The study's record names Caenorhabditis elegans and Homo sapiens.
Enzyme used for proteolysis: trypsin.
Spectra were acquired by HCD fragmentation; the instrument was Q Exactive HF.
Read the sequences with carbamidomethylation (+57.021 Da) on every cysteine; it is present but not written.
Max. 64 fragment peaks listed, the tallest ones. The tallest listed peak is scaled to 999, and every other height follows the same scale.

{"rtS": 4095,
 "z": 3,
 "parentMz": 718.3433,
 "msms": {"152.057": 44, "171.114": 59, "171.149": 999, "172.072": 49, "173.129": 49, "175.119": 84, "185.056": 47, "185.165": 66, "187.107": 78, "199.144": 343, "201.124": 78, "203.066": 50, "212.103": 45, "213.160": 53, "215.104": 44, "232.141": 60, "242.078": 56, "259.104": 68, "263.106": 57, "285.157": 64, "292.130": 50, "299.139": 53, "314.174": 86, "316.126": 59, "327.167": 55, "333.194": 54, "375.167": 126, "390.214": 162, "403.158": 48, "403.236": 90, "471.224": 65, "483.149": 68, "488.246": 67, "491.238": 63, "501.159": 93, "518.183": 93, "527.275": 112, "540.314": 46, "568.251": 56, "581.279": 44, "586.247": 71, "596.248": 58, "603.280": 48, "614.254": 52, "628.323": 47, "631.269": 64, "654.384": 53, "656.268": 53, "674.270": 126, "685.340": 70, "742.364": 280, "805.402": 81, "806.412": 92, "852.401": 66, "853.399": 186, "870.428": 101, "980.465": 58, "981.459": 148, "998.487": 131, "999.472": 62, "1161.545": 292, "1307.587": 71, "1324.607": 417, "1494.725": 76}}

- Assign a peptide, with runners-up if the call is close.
  - VVDSGSNGIYYQQGGTHGWK 0.99

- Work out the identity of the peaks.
  333.194 → y2
390.214 → y3
527.275 → y4
628.323 → y5
685.340 → y6
742.364 → y7
870.428 → y8
998.487 → y9
1161.545 → y10
581.279 → y10++
1324.607 → y11
1494.725 → y13
199.144 → b2
314.174 → b3
852.401 → y8-H2O
853.399 → y8-NH3
980.465 → y9-H2O
981.459 → y9-NH3
491.238 → y9-NH3++
1307.587 → y11-NH3
171.149 → a2
171.114 → int(GI)
172.072 → int(NG)
185.056 → int(DS-H2O)
187.107 → int(VD-CO)
203.066 → int(DS)
215.104 → int(VD)
259.104 → int(GSN)
285.157 → int(NGI)
292.130 → int(YQ)
316.126 → int(GSNG)

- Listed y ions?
  y2, y3, y4, y5, y6, y7, y8, y9, y10, y11 and y13.

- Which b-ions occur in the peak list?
  b2 and b3.